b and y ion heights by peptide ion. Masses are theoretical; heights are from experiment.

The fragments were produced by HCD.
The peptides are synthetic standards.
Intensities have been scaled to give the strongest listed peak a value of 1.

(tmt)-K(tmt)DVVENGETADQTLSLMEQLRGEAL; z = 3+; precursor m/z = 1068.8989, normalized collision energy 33
```text
132.102[0.010] = y1
203.139[0.030] = y2
294.218[0.020] = b1++
351.731[0.320] = b2++
401.265[0.130] = b3++
450.800[0.180] = b4++
515.321[0.220] = b5++
545.304[0.140] = y5
572.342[0.190] = b6++
587.428[0.050] = b1
600.853[0.150] = b7++
658.388[0.090] = y6
665.374[0.590] = b8++
702.455[0.120] = b2
715.898[0.450] = b9++
751.417[0.240] = b10++
786.447[0.190] = y7
808.930[1.000] = b11++
872.960[0.470] = b12++
915.489[0.380] = y8
923.483[0.310] = b13++
980.025[0.130] = b14++
1023.541[0.130] = b15++
1029.635[0.090] = b5
1046.530[0.390] = y9
1080.083[0.030] = b16++
1143.677[0.070] = b6
1145.604[0.030] = b17++
1159.614[0.220] = y10
1200.699[0.040] = b7
1210.125[0.020] = b18++
1246.646[0.490] = y11
1274.154[0.020] = b19++
1329.741[0.090] = b8
1359.730[0.210] = y12
1430.789[0.030] = b9
1460.778[0.120] = y13
1501.826[0.020] = b10
1588.836[0.070] = y14
1616.853[0.030] = b11
1703.863[0.040] = y15
1774.900[0.030] = y16
```

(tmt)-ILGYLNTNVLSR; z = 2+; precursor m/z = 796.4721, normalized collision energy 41
```text
175.119[0.600] = y1
262.151[0.150] = y2
343.254[1.000] = b1
375.235[0.130] = y3
456.338[0.350] = b2
474.303[0.120] = y4
513.360[0.510] = b3
588.346[0.110] = y5
676.423[0.800] = b4
689.394[0.110] = y6
789.507[0.510] = b5
803.437[0.160] = y7
903.550[0.300] = b6
916.521[0.160] = y8
1004.598[0.100] = b7
1079.584[0.090] = y9
1118.641[0.220] = b8
1136.606[0.430] = y10
1217.709[0.040] = b9
1249.690[0.530] = y11
1330.793[0.010] = b10
```

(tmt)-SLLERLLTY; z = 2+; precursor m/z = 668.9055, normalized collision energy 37
```text
182.081[0.329] = y1
283.129[0.595] = y2
317.202[0.468] = b1
396.213[0.025] = y3
414.761[1.000] = b5++
430.286[0.532] = b2
471.303[0.279] = b6++
527.845[0.519] = b7++
543.370[0.975] = b3
578.369[0.557] = b8++
665.398[0.418] = y5
672.413[0.595] = b4
794.441[0.127] = y6
828.514[0.038] = b5
907.525[0.240] = y7
941.598[0.038] = b6
1020.609[0.291] = y8
1054.682[0.051] = b7
1155.730[0.013] = b8
```

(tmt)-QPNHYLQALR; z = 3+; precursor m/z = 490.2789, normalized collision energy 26
```text
175.119[0.220] = y1
288.203[0.040] = y2
353.695[0.970] = b4++
358.229[0.130] = b1
359.240[0.090] = y3
382.227[0.030] = y6++
435.227[0.560] = b5++
450.756[0.150] = y7++
487.299[0.450] = y4
491.769[0.170] = b6++
555.798[0.110] = b7++
556.304[0.130] = y9++
569.324[0.510] = b3
591.317[0.100] = b8++
600.383[1.000] = y5
647.859[0.050] = b9++
706.383[0.240] = b4
763.446[0.620] = y6
900.505[0.040] = y7
```